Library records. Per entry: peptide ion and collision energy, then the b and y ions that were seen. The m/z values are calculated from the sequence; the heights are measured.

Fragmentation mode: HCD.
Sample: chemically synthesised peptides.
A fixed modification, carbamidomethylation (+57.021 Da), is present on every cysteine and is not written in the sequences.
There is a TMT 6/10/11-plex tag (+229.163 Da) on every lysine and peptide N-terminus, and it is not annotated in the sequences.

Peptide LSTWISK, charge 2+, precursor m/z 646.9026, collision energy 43
> (343.254;790) "b1"
> (376.276;510) "y1"
> (430.286;520) "b2"
> (463.308;1000) "y2"
> (531.334;630) "b3"
> (576.392;440) "y3"
> (717.413;420) "b4"
> (762.471;210) "y4"
> (830.497;190) "b5"
> (863.519;110) "y5"
> (917.529;60) "b6"
> (950.551;210) "y6"

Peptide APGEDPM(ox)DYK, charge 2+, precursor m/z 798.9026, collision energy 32
> (301.207;960) "b1"
> (376.276;150) "y1"
> (398.260;20) "b2"
> (449.731;50) "y5 2+"
> (455.282;30) "b3"
> (539.339;710) "y2"
> (584.324;110) "b4"
> (648.803;220) "y9 2+"
> (654.366;90) "y3"
> (699.351;1000) "b5"
> (898.454;390) "y5"
> (1013.481;30) "y6"
> (1058.466;90) "b8"
> (1199.545;10) "y8"
> (1221.530;10) "b9"
> (1296.598;130) "y9"

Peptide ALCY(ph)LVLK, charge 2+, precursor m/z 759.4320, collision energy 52
> (301.207;1000) "b1"
> (376.276;350) "y1"
> (414.291;460) "b2"
> (489.360;190) "y2"
> (574.322;540) "b3"
> (588.428;70) "y3"
> (701.512;20) "y4"
> (817.352;150) "b4"
> (930.436;40) "b5"

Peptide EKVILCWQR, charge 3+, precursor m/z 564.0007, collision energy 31
> (175.119;667) "y1"
> (408.273;333) "b3 2+"
> (464.815;667) "b4 2+"
> (521.357;667) "b5 2+"
> (601.373;1000) "b6 2+"
> (758.442;333) "b8 2+"